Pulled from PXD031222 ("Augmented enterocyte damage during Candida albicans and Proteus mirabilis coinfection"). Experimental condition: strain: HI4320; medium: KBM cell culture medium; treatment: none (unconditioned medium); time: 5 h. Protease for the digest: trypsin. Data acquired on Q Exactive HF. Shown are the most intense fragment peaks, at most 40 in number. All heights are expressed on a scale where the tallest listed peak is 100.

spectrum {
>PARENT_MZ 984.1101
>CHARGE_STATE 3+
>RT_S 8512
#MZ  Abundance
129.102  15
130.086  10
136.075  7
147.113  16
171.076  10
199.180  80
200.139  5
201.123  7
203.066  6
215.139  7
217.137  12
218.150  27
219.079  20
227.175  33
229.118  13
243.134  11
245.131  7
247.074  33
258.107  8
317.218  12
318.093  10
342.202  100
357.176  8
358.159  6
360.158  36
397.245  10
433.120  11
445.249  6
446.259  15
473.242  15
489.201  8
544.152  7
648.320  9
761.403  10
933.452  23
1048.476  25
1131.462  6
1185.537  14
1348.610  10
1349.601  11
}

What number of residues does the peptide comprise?
Number of residues: 26.

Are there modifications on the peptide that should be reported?
Yes, modified as follows: deamidation on N17.

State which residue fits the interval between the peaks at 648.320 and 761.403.
The separation is 113.083, consistent with leucine or isoleucine (L/I) at residue mass 113.084.

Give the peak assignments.
b3 = 342.202, a2 = 199.180, int IDM = 360.158, int DM = 247.074, b2 = 227.175, y2 = 218.150, y10 = 1048.476, y9 = 933.452, int DM-CO = 219.079, y1 = 147.113, b4 = 473.242, y1-H2O = 129.102, y4 = 446.259, y11 = 1185.537, int ID = 229.118, int ML-CO = 217.137, y3 = 317.218, int LE = 243.134, int DSDD = 433.120, y1-NH3 = 130.086, int DSD = 318.093, y12 = 1348.610, y7 = 761.403, y6 = 648.320, int DMLE = 489.201, int VQE = 357.176, int QE = 258.107, int ML = 245.131, y2-NH3 = 201.123, Y immonium = 136.075, int LE-CO = 215.139, int LED = 358.159, a4 = 445.249, int DS = 203.066, y2-H2O = 200.139

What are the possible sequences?
1. LIDMLEDSDDVQEVYHN(deam)GDISDEVAK [firm, 99%]

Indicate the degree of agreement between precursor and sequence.
m/z calculated: 984.1097. Resulting error: +0.4 ppm.

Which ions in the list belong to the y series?
y1, y2, y3, y4, y6, y7, y9, y10, y11 and y12.